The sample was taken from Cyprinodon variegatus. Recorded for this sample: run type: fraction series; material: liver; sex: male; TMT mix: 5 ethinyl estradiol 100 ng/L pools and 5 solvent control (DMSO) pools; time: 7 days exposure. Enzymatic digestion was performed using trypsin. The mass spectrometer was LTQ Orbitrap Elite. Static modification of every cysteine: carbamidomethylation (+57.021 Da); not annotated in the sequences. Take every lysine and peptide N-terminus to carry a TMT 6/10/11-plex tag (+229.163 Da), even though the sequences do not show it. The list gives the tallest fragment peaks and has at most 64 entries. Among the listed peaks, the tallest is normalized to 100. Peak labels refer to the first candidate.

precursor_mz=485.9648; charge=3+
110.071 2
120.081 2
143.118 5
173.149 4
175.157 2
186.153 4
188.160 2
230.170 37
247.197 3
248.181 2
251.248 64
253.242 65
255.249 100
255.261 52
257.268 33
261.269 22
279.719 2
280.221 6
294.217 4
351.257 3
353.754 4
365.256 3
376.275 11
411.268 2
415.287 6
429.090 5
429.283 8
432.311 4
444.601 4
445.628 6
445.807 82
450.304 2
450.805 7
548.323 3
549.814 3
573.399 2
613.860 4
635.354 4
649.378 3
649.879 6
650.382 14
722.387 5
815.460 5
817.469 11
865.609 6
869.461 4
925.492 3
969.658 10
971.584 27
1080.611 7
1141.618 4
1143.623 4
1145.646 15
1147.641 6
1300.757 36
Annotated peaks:
120.081,immonium F
230.170,intact tag
294.217,b1 2+
376.275,y1
411.268,b3 2+
548.323,y3
635.354,y4
722.387,y5
869.461,y6
1080.611,b6
Top hit: KFSSGDK
Chance of being right: 0.90
Calculated mass: 1454.8702 Da
Mass error: +1.7 ppm
Share of listed intensity explained: 11%
Bonds covered: 5 of 6
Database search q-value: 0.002
Protein match: Phosphoglucomutase 1 (A0A3Q2CA10)
Protein's organism: Cyprinodon variegatus
Precursor neutral mass: 1454.873 Da